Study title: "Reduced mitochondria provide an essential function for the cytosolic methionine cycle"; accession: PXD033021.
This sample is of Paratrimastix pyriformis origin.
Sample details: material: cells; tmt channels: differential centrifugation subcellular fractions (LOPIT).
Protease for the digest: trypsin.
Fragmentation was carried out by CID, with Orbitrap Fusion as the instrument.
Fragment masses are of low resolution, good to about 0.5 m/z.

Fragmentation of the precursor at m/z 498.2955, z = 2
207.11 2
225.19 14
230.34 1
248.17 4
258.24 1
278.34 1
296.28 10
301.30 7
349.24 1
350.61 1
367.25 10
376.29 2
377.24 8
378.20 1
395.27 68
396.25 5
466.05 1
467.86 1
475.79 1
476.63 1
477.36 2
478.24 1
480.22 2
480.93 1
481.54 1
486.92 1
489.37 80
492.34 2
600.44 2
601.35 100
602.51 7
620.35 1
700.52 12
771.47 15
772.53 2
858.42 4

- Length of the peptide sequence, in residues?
  7 residues.

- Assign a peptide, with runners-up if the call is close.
  HSAVPQK[+229.1629]
Confidence in the match: 99%

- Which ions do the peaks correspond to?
  601.35 y(3)
489.37 precursor-H2O(2+)
395.27 b(4)
771.47 y(5)
225.19 b(2)
700.52 y(4)
367.25 a(4)
296.28 b(3)
377.24 b(4)-H2O
602.51 y(3) isotope
396.25 b(4) isotope
858.42 y(6)
376.29 y(1)
772.53 y(5) isotope
492.34 b(5)
378.20 b(4)-H2O isotope